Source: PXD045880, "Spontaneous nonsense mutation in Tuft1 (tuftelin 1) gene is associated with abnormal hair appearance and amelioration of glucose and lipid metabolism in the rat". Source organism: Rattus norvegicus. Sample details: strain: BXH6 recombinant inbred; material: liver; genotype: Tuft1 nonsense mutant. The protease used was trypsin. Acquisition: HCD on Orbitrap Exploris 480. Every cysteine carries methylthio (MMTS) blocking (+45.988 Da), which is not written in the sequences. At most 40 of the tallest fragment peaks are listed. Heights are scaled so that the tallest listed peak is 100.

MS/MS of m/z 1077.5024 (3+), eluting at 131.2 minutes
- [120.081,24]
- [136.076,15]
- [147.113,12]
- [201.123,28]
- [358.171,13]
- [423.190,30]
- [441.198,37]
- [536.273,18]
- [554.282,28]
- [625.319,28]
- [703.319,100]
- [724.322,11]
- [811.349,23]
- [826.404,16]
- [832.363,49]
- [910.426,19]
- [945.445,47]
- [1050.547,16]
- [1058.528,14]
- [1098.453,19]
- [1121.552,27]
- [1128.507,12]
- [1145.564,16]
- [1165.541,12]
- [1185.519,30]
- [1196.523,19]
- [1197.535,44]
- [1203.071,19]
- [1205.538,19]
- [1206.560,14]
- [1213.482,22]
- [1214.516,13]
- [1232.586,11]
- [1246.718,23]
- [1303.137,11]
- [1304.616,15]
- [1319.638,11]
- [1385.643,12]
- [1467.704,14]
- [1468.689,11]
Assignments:
147.113 y1 +K
724.322 y6
811.349 y7 +S
910.426 y8 +V
1128.507 y10 +SM
1185.519 y11 +G
1385.643 y13 +SL
201.123 a2
120.081 imm(F)
Proposed peptide: DIEDFVQSSGEHGVVVFSLGSMVSSMTEEK (60%)
Measured neutral mass: 3229.485 Da